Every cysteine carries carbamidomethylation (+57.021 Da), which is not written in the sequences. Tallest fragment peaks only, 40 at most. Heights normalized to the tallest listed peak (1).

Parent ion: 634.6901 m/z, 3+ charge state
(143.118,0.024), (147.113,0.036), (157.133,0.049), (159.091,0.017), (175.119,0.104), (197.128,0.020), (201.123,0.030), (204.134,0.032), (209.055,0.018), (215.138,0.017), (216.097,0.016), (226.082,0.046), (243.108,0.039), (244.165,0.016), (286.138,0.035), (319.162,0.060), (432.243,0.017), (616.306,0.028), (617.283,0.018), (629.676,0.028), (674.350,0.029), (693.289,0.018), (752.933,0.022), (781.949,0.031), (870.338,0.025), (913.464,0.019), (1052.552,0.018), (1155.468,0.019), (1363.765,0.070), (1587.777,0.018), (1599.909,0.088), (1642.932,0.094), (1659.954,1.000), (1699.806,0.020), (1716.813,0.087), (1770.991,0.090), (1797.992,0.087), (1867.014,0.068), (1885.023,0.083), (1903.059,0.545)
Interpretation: NQPGK[Methyl]YSQLVVETIRR
Match probability: 35%
Explained peaks:
175.119: y1
197.128: int(TI-H2O)
215.138: int(TI)
216.097: int(SQ)
226.082: b2-NH3
243.108: b2
781.949: y13 2+
1363.765: y11
1642.932: y14-NH3
1659.954: y14
1770.991: y15-NH3

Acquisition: Source species: Homo sapiens. The sample: material: laser-microdissected glomeruli (FFPE kidney biopsy); clinical group: C3 glomerulonephritis. For digestion, trypsin was used.